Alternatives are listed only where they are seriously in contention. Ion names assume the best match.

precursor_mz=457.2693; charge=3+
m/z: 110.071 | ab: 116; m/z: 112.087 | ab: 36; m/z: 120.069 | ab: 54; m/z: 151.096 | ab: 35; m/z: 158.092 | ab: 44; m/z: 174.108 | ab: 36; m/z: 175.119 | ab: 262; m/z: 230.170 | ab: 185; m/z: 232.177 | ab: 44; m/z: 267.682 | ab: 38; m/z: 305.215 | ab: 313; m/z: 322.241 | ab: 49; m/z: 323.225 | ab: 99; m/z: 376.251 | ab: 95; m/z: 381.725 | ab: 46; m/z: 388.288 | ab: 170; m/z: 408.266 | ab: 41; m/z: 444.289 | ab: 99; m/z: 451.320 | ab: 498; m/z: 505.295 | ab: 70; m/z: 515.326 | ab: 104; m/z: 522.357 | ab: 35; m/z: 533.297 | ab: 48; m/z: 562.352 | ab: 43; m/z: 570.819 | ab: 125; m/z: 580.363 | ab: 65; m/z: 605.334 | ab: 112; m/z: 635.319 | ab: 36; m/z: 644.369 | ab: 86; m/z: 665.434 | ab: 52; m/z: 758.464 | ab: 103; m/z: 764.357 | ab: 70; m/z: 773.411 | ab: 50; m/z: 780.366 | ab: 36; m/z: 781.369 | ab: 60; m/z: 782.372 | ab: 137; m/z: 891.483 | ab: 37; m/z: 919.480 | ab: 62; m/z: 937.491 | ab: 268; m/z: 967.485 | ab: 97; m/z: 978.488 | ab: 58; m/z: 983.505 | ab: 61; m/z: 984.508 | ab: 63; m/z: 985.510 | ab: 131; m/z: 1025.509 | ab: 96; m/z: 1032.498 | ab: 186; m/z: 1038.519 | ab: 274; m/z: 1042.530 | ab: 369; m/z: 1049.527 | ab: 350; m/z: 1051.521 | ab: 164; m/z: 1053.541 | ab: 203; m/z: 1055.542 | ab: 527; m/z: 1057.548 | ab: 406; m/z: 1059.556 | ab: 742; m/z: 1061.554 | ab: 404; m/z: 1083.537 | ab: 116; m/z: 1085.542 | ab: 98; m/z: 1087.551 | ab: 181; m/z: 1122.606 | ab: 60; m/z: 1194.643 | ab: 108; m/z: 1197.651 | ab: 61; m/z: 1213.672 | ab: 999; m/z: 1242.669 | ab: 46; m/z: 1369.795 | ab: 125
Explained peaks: 451.320 y1 +K[+304.2071]; 580.363 y2 +E; 919.480 b6; 562.352 y2-H2O; 644.369 b4-NH3; 773.411 b5-NH3; 891.483 a6; 1369.795 precursor; 305.215 intact tag
Best match: NGGK[+304.2071]EEK[+304.2071] (doubtful, 25%)

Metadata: The sample was obtained from Mus musculus. Sample details: material: chondrocytes; extract: total protein (unenriched); fraction: 07. Proteins were proteolysed with trypsin. What were the spectra measured on? Orbitrap Fusion Lumos.